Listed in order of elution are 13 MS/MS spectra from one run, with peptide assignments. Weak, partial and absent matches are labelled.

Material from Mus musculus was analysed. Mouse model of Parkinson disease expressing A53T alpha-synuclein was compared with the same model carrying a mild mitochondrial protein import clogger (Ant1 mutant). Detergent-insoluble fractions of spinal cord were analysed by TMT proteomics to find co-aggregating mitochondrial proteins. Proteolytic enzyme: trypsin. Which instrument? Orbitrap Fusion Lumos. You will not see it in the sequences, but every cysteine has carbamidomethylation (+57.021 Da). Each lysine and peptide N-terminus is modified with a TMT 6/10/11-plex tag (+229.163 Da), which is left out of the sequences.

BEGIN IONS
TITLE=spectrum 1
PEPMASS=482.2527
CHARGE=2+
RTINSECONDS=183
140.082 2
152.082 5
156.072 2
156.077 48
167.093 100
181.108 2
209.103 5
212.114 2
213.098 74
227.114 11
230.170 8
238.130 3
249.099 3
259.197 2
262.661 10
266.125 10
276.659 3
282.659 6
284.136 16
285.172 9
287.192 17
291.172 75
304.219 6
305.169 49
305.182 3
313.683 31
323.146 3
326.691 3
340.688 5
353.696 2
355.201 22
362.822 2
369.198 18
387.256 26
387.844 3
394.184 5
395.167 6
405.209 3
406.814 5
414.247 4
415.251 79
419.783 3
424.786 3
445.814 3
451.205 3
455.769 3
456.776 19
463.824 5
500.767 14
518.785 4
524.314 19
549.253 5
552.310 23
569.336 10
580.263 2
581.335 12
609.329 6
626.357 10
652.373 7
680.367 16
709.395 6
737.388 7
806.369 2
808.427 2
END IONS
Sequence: no reliable match
Precursor neutral mass: 962.491 Da

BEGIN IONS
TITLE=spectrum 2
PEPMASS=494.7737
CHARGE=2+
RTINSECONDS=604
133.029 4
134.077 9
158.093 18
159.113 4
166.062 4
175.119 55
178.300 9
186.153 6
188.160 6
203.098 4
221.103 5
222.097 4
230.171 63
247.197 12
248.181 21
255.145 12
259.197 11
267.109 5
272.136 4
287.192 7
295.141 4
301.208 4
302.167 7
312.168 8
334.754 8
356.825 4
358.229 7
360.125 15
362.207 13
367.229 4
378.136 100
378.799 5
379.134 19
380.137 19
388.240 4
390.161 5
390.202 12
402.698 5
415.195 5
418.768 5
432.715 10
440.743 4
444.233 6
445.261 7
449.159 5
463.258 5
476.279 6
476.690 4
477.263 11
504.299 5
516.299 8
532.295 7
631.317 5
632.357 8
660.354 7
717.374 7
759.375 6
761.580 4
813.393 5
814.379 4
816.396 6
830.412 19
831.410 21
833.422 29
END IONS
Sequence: GTGSQGPR (fairly high)
Elemental formula: C37[13C]4H70N13[15N]O14
Mass error: +2.8 ppm
Intensity explained: 31%
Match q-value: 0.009
Precursor neutral mass: 987.533 Da
Peak assignments:
- 158.093: y1-17
- 175.119: y1
- 230.171: intact tag
- 255.145: y2-17
- 259.197: a1
- 287.192: b1
- 312.168: y3-17
- 388.240: b2
- 445.261: b3
- 504.299: a4
- 532.295: b4
- 632.357: a5
- 660.354: b5
- 717.374: b6

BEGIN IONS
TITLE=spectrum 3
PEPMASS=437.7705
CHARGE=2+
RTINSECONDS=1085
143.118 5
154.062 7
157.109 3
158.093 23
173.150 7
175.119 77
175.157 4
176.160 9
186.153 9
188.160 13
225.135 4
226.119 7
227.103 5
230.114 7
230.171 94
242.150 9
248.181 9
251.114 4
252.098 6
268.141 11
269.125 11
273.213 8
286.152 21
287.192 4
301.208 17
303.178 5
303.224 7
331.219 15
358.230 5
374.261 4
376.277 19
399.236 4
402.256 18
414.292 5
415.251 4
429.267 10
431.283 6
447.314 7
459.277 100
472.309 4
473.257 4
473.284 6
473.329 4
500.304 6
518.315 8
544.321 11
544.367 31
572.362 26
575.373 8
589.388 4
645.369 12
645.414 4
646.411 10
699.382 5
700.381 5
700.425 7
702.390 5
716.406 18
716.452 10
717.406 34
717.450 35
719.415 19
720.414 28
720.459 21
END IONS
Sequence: unassigned
Precursor neutral mass: 873.526 Da

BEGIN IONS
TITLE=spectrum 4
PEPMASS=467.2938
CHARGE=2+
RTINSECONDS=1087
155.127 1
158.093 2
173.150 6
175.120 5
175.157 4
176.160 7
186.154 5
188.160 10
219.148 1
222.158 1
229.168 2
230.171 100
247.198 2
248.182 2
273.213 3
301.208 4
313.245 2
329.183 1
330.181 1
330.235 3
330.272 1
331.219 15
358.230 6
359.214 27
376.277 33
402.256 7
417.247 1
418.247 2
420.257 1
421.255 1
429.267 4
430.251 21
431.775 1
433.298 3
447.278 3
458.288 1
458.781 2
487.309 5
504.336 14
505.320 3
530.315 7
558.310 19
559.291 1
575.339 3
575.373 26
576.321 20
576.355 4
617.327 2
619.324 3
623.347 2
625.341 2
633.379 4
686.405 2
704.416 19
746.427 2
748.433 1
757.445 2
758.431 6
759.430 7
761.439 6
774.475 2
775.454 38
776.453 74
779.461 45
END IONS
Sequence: none found
Precursor neutral mass: 932.573 Da

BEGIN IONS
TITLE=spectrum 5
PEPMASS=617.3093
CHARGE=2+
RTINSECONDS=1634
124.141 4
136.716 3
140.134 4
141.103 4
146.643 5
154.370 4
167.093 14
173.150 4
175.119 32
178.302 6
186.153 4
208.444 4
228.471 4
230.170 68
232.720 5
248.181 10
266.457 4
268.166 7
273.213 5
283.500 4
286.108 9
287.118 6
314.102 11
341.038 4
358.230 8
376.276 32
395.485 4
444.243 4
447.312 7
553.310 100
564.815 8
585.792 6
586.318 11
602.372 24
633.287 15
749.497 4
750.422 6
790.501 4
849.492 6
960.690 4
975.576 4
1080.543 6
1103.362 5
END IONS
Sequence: no reliable match
Precursor neutral mass: 1232.604 Da

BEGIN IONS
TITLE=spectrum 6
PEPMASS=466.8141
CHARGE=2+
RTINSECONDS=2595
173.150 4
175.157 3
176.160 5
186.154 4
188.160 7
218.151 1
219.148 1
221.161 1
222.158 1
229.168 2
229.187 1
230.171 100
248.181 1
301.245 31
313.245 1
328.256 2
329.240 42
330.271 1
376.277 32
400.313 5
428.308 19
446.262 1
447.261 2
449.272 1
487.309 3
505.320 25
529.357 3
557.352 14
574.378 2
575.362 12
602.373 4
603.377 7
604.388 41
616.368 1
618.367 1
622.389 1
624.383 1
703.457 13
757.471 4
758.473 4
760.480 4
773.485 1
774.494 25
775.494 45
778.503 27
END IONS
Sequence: unassigned
Precursor neutral mass: 931.614 Da

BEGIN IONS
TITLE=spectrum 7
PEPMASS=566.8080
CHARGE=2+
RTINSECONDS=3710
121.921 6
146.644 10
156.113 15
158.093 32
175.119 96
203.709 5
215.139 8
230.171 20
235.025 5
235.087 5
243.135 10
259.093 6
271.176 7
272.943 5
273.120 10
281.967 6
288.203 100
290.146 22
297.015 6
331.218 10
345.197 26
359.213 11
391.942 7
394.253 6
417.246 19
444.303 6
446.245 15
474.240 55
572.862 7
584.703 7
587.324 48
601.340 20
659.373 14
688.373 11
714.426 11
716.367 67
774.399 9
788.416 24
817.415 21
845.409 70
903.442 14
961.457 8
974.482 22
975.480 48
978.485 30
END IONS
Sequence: DEIEELR (medium); EDLEELR (very low)
Different peptides fit this precursor.
Precursor neutral mass: 1131.601 Da
Peak assignments, taking the likeliest candidate:
- 158.093: y1-17
- 175.119: y1
- 215.139: EI-28 internal
- 230.171: intact tag
- 243.135: EI internal
- 259.093: EE internal
- 271.176: y2-17
- 288.203: y2
- 345.197: b1
- 417.246: y3
- 446.245: a2
- 474.240: b2
- 587.324: b3
- 659.373: y5
- 688.373: a4
- 716.367: b4
- 788.416: y6
- 817.415: a5
- 845.409: b5

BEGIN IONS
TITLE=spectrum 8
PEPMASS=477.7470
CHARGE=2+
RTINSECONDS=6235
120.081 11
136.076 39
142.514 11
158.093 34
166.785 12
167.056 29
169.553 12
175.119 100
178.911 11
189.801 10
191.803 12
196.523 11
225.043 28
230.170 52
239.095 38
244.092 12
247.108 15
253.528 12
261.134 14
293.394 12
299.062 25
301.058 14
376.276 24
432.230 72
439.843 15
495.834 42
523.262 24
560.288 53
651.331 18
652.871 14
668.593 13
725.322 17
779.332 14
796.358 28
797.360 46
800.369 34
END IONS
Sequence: unassigned
Precursor neutral mass: 953.479 Da

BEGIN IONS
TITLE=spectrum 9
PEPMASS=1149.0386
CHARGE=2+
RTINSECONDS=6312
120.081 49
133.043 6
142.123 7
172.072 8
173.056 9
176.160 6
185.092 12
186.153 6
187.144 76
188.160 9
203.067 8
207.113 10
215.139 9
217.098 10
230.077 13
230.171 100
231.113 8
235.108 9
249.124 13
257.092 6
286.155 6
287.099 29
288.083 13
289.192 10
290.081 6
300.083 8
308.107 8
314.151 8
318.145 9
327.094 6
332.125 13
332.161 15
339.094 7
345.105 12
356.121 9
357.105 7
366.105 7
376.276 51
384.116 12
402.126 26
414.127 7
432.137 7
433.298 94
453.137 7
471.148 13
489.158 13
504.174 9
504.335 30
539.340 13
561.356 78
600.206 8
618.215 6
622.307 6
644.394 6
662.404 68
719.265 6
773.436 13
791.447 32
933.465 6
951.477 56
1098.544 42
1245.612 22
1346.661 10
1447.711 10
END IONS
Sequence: unassigned
Precursor neutral mass: 2296.063 Da

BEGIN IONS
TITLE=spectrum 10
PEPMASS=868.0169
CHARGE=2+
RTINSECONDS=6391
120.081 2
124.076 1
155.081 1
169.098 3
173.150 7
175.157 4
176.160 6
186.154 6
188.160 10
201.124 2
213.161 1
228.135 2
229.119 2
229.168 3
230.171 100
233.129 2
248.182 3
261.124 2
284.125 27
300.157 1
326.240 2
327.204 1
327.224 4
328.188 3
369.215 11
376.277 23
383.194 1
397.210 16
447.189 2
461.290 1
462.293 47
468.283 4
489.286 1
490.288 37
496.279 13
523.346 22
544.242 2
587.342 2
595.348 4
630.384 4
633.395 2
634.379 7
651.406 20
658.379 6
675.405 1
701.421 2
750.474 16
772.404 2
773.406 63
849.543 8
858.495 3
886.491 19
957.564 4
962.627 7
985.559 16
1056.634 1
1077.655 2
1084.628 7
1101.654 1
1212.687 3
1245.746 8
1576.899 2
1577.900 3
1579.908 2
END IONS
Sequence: unassigned
Precursor neutral mass: 1734.019 Da

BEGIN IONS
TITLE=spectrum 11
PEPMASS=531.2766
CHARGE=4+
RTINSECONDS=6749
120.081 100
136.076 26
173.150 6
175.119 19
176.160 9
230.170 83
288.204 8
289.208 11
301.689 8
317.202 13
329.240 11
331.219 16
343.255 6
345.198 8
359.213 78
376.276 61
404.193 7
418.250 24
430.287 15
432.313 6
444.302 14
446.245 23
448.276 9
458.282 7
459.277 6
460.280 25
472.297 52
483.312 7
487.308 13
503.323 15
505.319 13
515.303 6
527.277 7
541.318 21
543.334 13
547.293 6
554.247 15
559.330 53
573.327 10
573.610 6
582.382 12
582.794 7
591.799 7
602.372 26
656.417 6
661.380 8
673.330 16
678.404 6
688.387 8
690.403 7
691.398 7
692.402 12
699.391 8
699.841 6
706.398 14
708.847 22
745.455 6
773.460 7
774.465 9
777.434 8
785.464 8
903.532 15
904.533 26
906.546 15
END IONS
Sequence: no peptide assigned
Precursor neutral mass: 2121.077 Da

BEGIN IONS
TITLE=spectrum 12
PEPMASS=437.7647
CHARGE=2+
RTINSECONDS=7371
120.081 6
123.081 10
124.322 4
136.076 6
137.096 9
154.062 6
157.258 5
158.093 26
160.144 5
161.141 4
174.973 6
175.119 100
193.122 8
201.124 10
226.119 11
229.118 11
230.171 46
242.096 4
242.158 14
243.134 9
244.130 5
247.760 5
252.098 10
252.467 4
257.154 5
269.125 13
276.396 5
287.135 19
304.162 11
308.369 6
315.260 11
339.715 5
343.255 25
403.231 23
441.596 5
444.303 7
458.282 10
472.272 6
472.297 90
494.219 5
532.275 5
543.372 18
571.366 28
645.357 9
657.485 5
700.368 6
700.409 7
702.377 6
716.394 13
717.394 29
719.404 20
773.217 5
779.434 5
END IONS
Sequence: no confident match
Precursor neutral mass: 873.515 Da

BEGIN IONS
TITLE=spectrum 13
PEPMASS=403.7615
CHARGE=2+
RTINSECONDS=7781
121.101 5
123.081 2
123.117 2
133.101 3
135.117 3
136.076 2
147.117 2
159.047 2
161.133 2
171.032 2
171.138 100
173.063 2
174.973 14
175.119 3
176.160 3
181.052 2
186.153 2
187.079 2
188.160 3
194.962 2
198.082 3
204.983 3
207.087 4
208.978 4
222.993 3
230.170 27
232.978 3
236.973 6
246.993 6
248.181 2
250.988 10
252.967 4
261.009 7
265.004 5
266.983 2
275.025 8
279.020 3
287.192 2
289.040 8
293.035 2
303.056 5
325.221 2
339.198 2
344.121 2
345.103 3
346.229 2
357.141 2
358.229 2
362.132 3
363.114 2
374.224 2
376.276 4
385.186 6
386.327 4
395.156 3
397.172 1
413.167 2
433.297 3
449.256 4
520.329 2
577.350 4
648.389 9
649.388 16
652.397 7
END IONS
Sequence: none found
Precursor neutral mass: 805.508 Da